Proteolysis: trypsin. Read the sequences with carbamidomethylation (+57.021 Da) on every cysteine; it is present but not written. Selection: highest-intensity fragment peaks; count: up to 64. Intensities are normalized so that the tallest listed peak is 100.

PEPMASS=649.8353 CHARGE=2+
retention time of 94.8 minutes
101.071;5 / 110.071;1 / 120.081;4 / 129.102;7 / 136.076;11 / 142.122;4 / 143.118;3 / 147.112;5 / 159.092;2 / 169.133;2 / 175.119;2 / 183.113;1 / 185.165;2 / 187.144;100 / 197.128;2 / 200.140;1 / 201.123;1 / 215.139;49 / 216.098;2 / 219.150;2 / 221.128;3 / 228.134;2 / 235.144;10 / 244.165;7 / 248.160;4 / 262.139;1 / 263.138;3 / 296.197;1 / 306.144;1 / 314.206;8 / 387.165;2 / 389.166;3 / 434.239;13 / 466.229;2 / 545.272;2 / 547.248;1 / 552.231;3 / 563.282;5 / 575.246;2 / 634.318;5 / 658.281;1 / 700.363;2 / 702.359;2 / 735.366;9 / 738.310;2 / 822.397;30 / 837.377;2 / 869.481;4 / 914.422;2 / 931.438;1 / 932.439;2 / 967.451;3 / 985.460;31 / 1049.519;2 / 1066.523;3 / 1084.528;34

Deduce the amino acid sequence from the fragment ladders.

The precursor is at m/z 649.8353, its charge is 2+, and its neutral mass is 1297.656 Da.

The y ions, taken from the C-terminus, build up from water plus a proton (19.018):
y1 147.112: +128.094 = K
y2 248.160: +101.048 = T
y3 434.239: +186.079 = W
y4 563.282: +129.043 = E
y5 634.318: +71.036 = A
y6 735.366: +101.048 = T
y7 822.397: +87.031 = S
y8 985.460: +163.063 = Y
y9 1084.528: +99.068 = V
Step from the last y ion to MH+: 214.14 = a gap (could be L/I + T, in either order)

The b series goes from the N-terminus, and its starting value is a proton (1.007):
b2 215.139: +214.132 = a gap (could be L/I + T, in either order)
b3 314.206: +99.067 = V

Putting the steps together: [gap 214.132]VYSTAEWTK. This is not a full sequence.

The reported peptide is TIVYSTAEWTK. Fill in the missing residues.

TI accounts for the 214.132 gap (calc. 214.132).
Its calculated mass is 1297.655 Da, and the precursor gives 1297.656.

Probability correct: 0.99
Assignments:
129.102  y1-H2O+
136.076  imm(Y)
147.112  y1+
159.092  imm(W)
187.144  a2+
197.128  b2-H2O+
215.139  b2+
235.144  int VY-CO
248.160  y2+
263.138  int VY
296.197  b3-H2O+
314.206  b3+
387.165  int AEW
389.166  int STAE
434.239  y3+
545.272  y4-H2O+
563.282  y4+
634.318  y5+
735.366  y6+
822.397  y7+
967.451  y8-H2O+
985.460  y8+
1066.523  y9-H2O+
1084.528  y9+